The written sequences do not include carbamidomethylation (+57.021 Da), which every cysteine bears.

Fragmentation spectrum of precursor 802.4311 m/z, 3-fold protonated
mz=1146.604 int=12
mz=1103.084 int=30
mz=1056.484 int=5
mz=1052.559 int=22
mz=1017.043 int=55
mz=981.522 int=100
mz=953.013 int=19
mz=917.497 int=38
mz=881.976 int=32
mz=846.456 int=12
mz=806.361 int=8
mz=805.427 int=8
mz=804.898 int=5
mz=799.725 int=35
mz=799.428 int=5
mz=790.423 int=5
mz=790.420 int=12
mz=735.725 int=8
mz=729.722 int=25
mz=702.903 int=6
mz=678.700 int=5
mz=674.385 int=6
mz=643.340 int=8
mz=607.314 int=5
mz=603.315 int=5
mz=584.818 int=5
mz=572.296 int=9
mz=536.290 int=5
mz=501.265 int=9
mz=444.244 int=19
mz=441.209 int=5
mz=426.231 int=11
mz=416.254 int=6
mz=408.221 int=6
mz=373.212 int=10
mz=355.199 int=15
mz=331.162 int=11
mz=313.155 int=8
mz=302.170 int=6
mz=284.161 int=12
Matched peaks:
  674.385 y(11)++
  702.903 y(12)++ +G
  846.456 y(15)++ +SAE
  881.976 y(16)++ +A
  917.497 y(17)++ +A
  953.013 y(18)++ +A
  981.522 y(19)++ +G
  1017.043 y(20)++ +A
  1052.559 y(21)++ +A
  1103.084 y(22)++ +T
  735.725 y(22)+++
  1146.604 y(23)++ +S
  302.170 b(3)+ +LST
  373.212 b(4)+ +A
  444.244 b(5)+ +A
  501.265 b(6)+ +G
  572.296 b(7)+ +A
  643.340 b(8)+ +A
  284.161 b(3)-H2O+
  355.199 b(4)-H2O+
  426.231 b(5)-H2O+
  331.162 int(STAA)
Candidate sequences:
1. LSTAAGAAASAEGEKPLENVILHR (prob. 90%)
Modified residues: none; Molecular formula: C103H173N31O35; Monoisotopic mass: 2404.2710 Da; Precursor mass error: +0.2 ppm; Bonds covered: 11 of 23; Observed mass: 2404.271 Da; Order not fixed by the main ion series: S10-E12, E14-R24

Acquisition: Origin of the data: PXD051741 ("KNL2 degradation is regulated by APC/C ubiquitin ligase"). Material from Arabidopsis thaliana was analysed. The sample: extract: IgG bead affinity purification, in-gel tryptic digest. The peptides result from digestion with trypsin. For these measurements the instrument was maXis.